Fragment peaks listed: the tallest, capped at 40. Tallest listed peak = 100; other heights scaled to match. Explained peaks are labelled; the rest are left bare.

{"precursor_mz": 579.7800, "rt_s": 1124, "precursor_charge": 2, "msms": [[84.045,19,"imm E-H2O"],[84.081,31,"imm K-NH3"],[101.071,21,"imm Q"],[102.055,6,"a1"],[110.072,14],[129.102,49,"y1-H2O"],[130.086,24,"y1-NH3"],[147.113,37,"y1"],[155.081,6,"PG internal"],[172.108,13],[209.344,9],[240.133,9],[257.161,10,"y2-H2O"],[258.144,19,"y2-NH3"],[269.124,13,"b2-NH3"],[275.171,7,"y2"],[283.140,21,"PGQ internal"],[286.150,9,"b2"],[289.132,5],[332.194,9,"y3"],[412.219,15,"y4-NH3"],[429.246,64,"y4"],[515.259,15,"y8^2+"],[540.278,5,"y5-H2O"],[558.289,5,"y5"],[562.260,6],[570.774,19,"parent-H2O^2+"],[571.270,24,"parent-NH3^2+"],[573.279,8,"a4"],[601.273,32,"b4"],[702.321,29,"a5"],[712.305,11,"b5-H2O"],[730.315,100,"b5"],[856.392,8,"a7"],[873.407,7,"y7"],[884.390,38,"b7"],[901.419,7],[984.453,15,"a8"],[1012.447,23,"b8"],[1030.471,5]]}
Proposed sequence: ERWEEPGQK
Match confidence: 0.99
Mods: none
Calculated monoisotopic mass: 1157.5465 Da
Precursor error: -0.9 ppm
Intensity explained: 91%
Bond coverage: 7 of 8
Neutral mass: 1157.545 Da

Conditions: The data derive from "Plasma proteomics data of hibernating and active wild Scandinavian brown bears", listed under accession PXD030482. The sample was prepared from Ursus arctos arctos. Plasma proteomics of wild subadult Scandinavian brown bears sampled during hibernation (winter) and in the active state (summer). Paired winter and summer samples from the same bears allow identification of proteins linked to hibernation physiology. Sample conditions: material: blood plasma (EDTA); extract: 50K MWCO filter permeate. The proteins had been digested by trypsin. Peptides were fragmented with HCD and the spectra were recorded on Q Exactive HF.